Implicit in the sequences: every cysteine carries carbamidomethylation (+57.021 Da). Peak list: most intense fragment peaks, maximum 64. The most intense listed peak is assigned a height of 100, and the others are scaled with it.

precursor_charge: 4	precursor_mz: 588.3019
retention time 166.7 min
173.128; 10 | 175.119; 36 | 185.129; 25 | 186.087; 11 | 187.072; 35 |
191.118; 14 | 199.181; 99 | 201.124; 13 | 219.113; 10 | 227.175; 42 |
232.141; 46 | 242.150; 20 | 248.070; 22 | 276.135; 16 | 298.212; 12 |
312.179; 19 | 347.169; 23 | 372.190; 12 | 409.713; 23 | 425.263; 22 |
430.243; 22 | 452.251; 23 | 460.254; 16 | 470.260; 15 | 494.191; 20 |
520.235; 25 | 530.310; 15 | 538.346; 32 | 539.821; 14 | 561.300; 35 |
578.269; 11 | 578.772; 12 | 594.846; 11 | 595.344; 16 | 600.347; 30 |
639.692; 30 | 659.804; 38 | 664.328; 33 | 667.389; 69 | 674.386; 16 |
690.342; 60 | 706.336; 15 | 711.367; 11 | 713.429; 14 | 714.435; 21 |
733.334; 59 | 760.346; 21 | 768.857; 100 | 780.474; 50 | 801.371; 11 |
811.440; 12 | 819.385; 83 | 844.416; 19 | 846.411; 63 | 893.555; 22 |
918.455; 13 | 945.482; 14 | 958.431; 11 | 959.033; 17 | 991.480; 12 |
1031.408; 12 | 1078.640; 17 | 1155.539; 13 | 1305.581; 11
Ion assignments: 175.12 (y1), 312.18 (y2), 425.26 (y3), 538.35 (y4), 667.39 (y5), 780.47 (y6), 893.56 (y7), 1078.64 (y9), 539.82 (y9++), 959.03 (y16++), 639.69 (y16+++), 187.07 (b2), 1031.41 (b9), 594.85 (y10-H2O++), 595.34 (y10-NH3++), 372.19 (DKQ internal), 711.37 (PDKQEL internal)
Peptide matches:
1. GESCPDKQELQGQLIEILHR (prob. 99%)
Modified residues: only the fixed ones; Explained intensity: 25%; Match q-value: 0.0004; Neutral mass: 2349.178 Da; Order not fixed by the main ion series: G1-E2, S3-C4, P5-E9, L10-Q11, G12-Q13
Probable second peptide in the scan: LIAFYDDNHITIDGR/3 at m/z 588.30, with 227.18 (b2), 232.14 (y2), 298.21 (b3), 347.17 (y3), 460.25 (y4), 561.30 (y5), 674.39 (y6), 811.44 (y7), 1155.54 (y10)

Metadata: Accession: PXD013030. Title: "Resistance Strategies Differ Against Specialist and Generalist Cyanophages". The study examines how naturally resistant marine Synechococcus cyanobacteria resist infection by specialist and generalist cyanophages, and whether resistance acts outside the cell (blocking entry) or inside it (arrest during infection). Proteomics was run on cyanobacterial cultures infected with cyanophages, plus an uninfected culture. Sample conditions: organism: Synechococcus; treatment: cyanophage infection. The enzyme used for digestion was trypsin. Fragment spectra were generated by HCD and measured on Q Exactive.